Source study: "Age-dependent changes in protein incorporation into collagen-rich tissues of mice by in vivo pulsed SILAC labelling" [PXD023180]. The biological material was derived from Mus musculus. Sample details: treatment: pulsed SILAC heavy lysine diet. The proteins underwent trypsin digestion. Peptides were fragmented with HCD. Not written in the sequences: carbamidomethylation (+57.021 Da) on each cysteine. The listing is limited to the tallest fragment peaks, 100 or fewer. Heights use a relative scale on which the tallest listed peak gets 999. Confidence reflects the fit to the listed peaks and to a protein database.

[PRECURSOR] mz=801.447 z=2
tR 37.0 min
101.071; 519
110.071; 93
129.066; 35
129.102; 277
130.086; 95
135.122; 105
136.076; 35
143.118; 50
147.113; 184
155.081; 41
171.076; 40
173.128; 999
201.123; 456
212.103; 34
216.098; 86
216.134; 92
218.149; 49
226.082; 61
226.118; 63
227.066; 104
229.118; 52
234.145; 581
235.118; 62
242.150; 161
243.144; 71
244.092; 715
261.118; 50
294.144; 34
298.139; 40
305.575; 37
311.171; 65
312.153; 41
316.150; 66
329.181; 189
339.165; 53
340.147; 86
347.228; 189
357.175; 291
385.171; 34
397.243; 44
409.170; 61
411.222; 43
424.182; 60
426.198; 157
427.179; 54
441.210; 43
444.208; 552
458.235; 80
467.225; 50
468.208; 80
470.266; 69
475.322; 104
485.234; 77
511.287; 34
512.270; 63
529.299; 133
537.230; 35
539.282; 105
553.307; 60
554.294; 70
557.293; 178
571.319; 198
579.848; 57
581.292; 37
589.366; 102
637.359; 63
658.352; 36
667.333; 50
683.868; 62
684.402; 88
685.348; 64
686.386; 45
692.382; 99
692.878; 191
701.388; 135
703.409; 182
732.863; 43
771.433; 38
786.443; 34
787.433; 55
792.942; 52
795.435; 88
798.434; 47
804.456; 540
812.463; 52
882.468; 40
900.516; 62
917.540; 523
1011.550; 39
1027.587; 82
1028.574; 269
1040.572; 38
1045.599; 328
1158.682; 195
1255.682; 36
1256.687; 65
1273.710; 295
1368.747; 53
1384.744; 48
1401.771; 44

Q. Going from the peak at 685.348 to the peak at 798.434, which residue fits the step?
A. Taking the difference yields 113.086, in agreement with leucine or isoleucine (L/I), residue mass 113.084.

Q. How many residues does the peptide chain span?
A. The peptide is 14 residues long.

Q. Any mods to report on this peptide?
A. No, nothing to report.

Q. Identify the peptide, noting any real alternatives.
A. SLQDLQLTNNKISK [very high, 99%]

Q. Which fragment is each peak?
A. [(147.113, "y1"), (234.145, "y2"), (347.228, "y3"), (475.322, "y4"), (589.366, "y5"), (703.409, "y6"), (804.456, "y7"), (917.540, "y8"), (1045.599, "y9"), (1158.682, "y10"), (579.848, "y10++"), (1273.710, "y11"), (637.359, "y11++"), (1401.771, "y12"), (701.388, "y12++"), (201.123, "b2"), (329.181, "b3"), (444.208, "b4"), (557.293, "b5"), (685.348, "b6"), (798.434, "b7"), (1368.747, "b12"), (129.102, "y1-H2O"), (130.086, "y1-NH3"), (216.134, "y2-H2O"), (686.386, "y6-NH3"), (786.443, "y7-H2O"), (787.433, "y7-NH3"), (900.516, "y8-NH3"), (1027.587, "y9-H2O"), (1028.574, "y9-NH3"), (1256.687, "y11-NH3"), (1384.744, "y12-NH3"), (692.382, "y12-H2O++"), (692.878, "y12-NH3++"), (311.171, "b3-H2O"), (312.153, "b3-NH3"), (426.198, "b4-H2O"), (427.179, "b4-NH3"), (539.282, "b5-H2O"), (173.128, "a2"), (529.299, "a5"), (216.098, "TN internal"), (229.118, "DL internal"), (242.150, "LQ internal"), (243.144, "NK internal"), (244.092, "QD internal"), (357.175, "LQD internal"), (458.235, "TNNK internal"), (485.234, "QDLQ internal"), (101.071, "imm. Q")]

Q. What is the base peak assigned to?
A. m/z 173.128 corresponds to a2, i.e. the first 2 residues (SL), charge 1+, minus CO.